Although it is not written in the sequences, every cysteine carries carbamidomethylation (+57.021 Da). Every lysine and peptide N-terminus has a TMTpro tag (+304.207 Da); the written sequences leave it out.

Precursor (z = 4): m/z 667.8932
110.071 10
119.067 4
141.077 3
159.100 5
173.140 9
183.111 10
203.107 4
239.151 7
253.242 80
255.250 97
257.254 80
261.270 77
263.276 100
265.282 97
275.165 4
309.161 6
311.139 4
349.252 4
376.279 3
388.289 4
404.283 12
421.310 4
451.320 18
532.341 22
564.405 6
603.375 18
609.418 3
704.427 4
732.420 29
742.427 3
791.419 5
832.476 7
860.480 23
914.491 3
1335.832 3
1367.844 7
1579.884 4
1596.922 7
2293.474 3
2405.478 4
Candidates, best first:
1) VQAEQVLNDKENQIK - high, 99%
Mods: only the fixed ones; Molecular formula: C98[13C]21H201N25[15N]6O36; Calculated mass: 2667.5377 Da; Taxon: Cricetulus griseus
Ion assignments:
110.071 10 ?
119.067 4 ?
141.077 3 ?
159.100 5 ?
173.140 9 ?
183.111 10 ?
203.107 4 ?
239.151 7 ?
253.242 80 ?
255.250 97 ?
257.254 80 ?
261.270 77 ?
263.276 100 ?
265.282 97 ?
275.165 4 ?
309.161 6 ?
311.139 4 ?
349.252 4 ?
376.279 3 ?
388.289 4 ?
404.283 12 b1
421.310 4 ?
451.320 18 y1
532.341 22 b2
564.405 6 y2
603.375 18 b3
609.418 3 ?
704.427 4 a4
732.420 29 b4
742.427 3 ?
791.419 5 ?
832.476 7 ?
860.480 23 b5
914.491 3 ?
1335.832 3 ?
1367.844 7 y6
1579.884 4 y8-NH3
1596.922 7 y8
2293.474 3 ?
2405.478 4 ?

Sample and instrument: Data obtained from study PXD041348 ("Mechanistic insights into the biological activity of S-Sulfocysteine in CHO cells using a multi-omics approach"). In terms of species, the sample is from Cricetulus griseus. The sample: run type: fraction series; strain: CHO-K1 GS; material: cells; extract: tryptic peptides, high pH reversed-phase fraction; fraction: fraction 3. Digested with trypsin. The experiment used timsTOF Pro as its mass spectrometer.